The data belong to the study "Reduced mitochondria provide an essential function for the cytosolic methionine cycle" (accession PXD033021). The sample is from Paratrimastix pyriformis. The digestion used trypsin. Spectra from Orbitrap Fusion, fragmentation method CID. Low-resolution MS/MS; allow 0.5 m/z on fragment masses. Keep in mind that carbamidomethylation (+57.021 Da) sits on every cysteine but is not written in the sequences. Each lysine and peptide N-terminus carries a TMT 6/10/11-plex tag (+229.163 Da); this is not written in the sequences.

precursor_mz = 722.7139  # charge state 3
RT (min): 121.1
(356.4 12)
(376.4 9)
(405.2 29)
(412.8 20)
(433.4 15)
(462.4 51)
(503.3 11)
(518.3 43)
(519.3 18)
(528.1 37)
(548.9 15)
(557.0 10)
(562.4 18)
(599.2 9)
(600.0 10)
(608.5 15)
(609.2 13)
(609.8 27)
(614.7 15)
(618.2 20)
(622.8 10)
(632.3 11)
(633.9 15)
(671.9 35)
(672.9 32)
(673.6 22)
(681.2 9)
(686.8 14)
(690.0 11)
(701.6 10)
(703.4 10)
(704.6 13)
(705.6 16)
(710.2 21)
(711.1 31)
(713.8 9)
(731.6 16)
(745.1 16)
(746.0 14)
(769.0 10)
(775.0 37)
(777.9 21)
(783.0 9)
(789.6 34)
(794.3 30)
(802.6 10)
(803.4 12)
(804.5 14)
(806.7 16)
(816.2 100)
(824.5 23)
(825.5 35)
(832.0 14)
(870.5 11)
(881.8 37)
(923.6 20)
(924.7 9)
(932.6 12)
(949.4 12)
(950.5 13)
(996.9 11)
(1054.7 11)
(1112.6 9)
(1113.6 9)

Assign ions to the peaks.
y3+ at 405.2; y4+ at 518.3; y7+ at 789.6; y8+ at 949.4; y9+ at 1112.6; y9++ at 557.0; y11++ at 671.9; b6+ at 824.5; b7+ at 923.6; b7++ at 462.4; b8+ at 1054.7; b8++ at 528.1; b14++ at 881.8; b13-H2O++ at 816.2; y4+ M+1 at 519.3; b7+ M+1 at 924.7

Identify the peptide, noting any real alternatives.
VPNNGLVMYCGTILTER
Probability correct: 0.99

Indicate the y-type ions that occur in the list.
y3, y4, y7, y8, y9 and y11.

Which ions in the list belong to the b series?
b6, b7, b8 and b14.

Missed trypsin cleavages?
No missed cleavages.

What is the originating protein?
Eukaryotic peptide chain release factor subunit 1 (PAPYR_376, A0ABQ8UVJ1), residues 112 to 128.